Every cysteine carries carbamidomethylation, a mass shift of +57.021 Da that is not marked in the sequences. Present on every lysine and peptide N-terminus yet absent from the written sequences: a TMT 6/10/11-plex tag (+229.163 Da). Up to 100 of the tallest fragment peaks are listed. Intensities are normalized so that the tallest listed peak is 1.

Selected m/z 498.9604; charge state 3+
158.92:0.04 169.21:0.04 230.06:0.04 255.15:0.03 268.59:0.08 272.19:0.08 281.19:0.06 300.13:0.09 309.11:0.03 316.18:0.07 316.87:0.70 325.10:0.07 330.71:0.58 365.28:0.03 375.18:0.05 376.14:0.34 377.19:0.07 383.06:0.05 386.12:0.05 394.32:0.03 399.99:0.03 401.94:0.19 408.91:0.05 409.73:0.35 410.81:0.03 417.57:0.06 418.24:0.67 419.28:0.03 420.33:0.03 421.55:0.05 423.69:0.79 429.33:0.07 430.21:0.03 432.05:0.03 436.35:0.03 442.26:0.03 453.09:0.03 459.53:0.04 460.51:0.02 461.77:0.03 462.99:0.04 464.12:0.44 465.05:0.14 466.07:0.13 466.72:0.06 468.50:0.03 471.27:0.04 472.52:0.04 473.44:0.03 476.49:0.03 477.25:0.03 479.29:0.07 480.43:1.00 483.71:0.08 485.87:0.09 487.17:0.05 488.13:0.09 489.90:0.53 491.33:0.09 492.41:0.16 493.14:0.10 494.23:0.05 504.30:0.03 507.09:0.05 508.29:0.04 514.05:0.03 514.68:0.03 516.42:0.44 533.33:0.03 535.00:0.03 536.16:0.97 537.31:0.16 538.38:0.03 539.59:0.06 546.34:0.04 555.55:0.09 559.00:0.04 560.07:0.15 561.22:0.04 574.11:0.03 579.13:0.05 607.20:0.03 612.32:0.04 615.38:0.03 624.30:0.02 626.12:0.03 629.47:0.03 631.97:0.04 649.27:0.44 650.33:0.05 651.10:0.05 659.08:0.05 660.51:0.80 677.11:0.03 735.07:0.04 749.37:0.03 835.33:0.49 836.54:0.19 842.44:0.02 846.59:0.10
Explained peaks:
- y(1), 376.14
- y(2), 536.16
- y(2)^2, 268.59
- y(3), 649.27
- y(4), 835.33
- y(4)^2, 418.24
- y(6)^2, 516.42
- b(2), 464.12
- b(4)^2, 330.71
- b(5)^2, 423.69
- b(6)^2, 480.43
- b(7)^2, 560.07
- prec-H2O^3, 493.14
- W immonium, 158.92
- y(1) 13C, 377.19
- b(2) 13C, 465.05
- y(2) 13C, 537.31
- y(3) 13C, 650.33
Candidates, best first: {"PHPVWLCK": "98%"}
Chemical formula: C65[13C]8H113N15[15N]2O14S; Matched intensity: 52%; Bond coverage: 5 of 7; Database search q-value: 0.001; Observed mass: 1493.859 Da; Stretches of unproven order: P1-H2, P3-V4

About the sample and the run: The study covers Homo sapiens and Mus musculus. The sample: material: hippocampus; tmt channels: Ubqln2 knockout and wild type littermates mixed; method: TMT10-plex SPS-MS3, Orbitrap Fusion; fraction: 8. Protein digestion was performed with trypsin. Precursors were fragmented using CID. Fragments were measured at unit resolution, so match them within 0.5 m/z.